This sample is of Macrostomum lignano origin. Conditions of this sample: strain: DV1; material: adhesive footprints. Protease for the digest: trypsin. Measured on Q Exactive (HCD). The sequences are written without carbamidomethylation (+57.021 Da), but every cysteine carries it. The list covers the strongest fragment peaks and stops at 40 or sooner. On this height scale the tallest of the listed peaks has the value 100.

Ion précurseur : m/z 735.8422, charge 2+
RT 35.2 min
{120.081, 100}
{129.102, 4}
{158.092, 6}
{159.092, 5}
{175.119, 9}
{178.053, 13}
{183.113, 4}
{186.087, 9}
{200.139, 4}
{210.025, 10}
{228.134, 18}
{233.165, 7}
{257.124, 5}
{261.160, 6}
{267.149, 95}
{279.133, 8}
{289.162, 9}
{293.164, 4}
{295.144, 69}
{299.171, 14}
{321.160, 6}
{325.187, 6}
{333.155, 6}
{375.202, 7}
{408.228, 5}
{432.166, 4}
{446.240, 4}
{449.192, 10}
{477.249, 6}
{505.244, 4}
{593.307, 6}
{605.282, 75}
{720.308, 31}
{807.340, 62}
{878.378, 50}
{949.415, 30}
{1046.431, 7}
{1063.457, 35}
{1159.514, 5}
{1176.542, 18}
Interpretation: FFLNAASN[+0.9840]GVCGGR (99%)
Modified residues: deamidation on N8 | Theoretical neutral mass: 1469.6721 Da | Error: -1.6 ppm | Bond coverage: 10 of 13 | Neutral mass: 1469.670 Da
Ion assignments: 120.081 -> imm. F; 158.092 -> y1-NH3; 175.119 -> y1; 186.087 -> int NA; 200.139 -> int LN-CO; 228.134 -> int LN; 233.165 -> int FL-CO; 257.124 -> int NAA; 261.160 -> int FL; 267.149 -> a2; 289.162 -> y3; 295.144 -> b2; 299.171 -> int LNA; 375.202 -> int FLN; 408.228 -> b3; 432.166 -> y4-NH3; 446.240 -> int FLNA; 449.192 -> y4; 505.244 -> b4-NH3; 593.307 -> b5; 605.282 -> y6; 720.308 -> y7; 807.340 -> y8; 878.378 -> y9; 949.415 -> y10; 1046.431 -> y11-NH3; 1063.457 -> y11; 1159.514 -> y12-NH3; 1176.542 -> y12